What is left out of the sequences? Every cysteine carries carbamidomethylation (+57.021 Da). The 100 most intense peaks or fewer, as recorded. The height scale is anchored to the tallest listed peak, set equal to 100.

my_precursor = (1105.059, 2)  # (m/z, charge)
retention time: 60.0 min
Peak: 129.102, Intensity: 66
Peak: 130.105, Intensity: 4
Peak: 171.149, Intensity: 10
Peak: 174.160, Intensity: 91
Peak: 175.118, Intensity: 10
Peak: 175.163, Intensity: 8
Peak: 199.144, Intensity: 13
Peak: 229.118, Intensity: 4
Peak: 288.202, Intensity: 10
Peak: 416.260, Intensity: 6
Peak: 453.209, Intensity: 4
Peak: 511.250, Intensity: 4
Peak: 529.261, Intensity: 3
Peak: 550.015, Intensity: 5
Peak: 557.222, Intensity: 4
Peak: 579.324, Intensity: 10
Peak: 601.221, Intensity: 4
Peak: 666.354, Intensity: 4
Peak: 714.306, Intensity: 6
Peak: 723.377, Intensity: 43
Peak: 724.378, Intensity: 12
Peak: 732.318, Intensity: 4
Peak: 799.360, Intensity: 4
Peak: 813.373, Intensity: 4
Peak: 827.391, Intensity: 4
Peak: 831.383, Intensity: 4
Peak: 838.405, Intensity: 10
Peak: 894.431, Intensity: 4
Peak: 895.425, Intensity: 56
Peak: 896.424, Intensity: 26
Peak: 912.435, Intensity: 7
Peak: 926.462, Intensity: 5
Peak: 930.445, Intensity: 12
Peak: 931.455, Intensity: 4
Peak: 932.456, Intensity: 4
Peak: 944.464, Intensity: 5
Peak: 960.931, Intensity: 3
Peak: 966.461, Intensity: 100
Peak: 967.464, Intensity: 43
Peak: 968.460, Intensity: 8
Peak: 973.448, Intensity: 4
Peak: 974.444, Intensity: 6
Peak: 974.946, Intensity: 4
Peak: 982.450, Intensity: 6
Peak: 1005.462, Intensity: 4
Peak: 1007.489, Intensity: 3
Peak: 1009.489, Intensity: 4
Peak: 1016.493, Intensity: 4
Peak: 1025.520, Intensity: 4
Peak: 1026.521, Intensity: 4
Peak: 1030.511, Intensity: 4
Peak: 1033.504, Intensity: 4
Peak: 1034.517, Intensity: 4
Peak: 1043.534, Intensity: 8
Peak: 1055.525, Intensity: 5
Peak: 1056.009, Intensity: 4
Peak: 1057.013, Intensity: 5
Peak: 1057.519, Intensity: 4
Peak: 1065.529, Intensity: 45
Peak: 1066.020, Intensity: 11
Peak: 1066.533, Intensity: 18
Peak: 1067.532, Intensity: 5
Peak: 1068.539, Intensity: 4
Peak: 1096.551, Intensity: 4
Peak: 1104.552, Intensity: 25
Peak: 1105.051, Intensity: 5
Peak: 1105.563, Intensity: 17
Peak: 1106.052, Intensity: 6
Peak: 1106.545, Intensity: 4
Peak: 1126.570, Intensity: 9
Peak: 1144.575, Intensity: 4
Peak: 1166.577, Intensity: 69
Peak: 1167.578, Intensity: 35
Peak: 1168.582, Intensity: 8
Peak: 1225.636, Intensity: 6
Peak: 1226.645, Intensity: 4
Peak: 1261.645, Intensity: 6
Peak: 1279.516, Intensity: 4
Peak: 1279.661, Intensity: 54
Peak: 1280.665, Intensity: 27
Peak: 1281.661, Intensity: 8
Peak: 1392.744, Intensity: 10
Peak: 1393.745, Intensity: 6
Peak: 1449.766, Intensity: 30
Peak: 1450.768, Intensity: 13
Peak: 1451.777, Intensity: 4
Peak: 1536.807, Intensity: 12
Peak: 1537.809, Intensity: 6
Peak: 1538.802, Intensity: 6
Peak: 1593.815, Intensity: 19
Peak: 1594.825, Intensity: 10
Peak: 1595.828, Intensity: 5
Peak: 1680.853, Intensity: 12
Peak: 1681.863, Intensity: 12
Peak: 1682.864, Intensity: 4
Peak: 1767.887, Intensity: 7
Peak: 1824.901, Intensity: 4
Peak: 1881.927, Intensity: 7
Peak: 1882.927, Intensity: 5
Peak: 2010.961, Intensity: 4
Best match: VVEGGSSGSGLLTVAGDGSYQLR [99%]
Mods: none | Elemental formula: C93H153N27O35 | Monoisotopic mass: 2208.1022 Da | Precursor neutral mass: 2208.103 Da | Cleavage: one end was not made by the enzyme | Residues the ladder does not order: none
Peaks accounted for:
mz,ion
175.118,y(1)
288.202,y(2)
416.260,y(3)
579.324,y(4)
666.354,y(5)
723.377,y(6)
838.405,y(7)
895.425,y(8)
966.461,y(9)
1065.529,y(10)
1166.577,y(11)
1279.661,y(12)
1392.744,y(13)
1449.766,y(14)
1536.807,y(15)
1593.815,y(16)
1680.853,y(17)
1767.887,y(18)
1824.901,y(19)
1881.927,y(20)
2010.961,y(21)
1055.525,y(22)++
199.144,b(2)
529.261,b(6)
930.445,b(11)
1043.534,b(12)
1144.575,b(13)
1261.645,y(12)-H2O
932.456,y(20)-H2O++
511.250,b(6)-H2O
799.360,b(10)-H2O
912.435,b(11)-H2O
1025.520,b(12)-H2O
1126.570,b(13)-H2O
1225.636,b(14)-H2O
171.149,a(2)
1096.551,precursor-NH3++
1105.051,precursor++
229.118,internal VE
724.378,y(6) isotope
896.424,y(8) isotope
931.455,b(11) isotope
967.464,y(9) isotope
968.460,y(9) 2nd isotope
1026.521,b(12)-H2O isotope
1066.533,y(10) isotope
1067.532,y(10) 2nd isotope
1068.539,y(10) 3rd isotope
1167.578,y(11) isotope
1168.582,y(11) 2nd isotope
1226.645,b(14)-H2O isotope
1280.665,y(12) isotope
1281.661,y(12) 2nd isotope
1393.745,y(13) isotope
1450.768,y(14) isotope
1451.777,y(14) 2nd isotope
1537.809,y(15) isotope
1538.802,y(15) 2nd isotope
1594.825,y(16) isotope
1595.828,y(16) 2nd isotope
1681.863,y(17) isotope
1682.864,y(17) 2nd isotope
1882.927,y(20) isotope

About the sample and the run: The proteins had been digested by trypsin. Measurements were performed with Q Exactive HF as the instrument.